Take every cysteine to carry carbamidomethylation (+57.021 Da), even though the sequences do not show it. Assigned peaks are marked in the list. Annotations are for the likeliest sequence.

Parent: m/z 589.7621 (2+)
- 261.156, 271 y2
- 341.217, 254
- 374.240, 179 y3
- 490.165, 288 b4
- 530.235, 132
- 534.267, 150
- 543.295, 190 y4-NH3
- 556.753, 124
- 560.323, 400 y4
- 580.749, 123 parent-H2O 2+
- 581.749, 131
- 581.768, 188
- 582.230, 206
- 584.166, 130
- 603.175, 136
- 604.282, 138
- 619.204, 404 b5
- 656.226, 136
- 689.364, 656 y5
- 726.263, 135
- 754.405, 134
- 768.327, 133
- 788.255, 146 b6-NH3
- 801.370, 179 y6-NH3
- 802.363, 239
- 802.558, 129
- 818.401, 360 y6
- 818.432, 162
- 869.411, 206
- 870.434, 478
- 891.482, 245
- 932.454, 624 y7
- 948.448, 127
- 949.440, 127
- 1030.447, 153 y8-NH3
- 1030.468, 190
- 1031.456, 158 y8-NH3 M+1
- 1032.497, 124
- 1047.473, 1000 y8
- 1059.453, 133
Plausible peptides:
1. MDNEEWLNK 99%
Mods: none
Elemental formula: C50H75N13O18S
Calculated monoisotopic mass: 1177.5074 Da
Precursor mass error: +1.9 ppm
Matched intensity: 54%
Bonds covered: 7 of 8
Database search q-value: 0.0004
Observed mass: 1177.510 Da
Residues whose order the peaks leave open: N8-K9

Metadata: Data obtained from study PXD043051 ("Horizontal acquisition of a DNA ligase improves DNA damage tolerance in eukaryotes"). Derived from Adineta vaga. Digestion enzyme: trypsin. Acquisition was done on timsTOF Pro.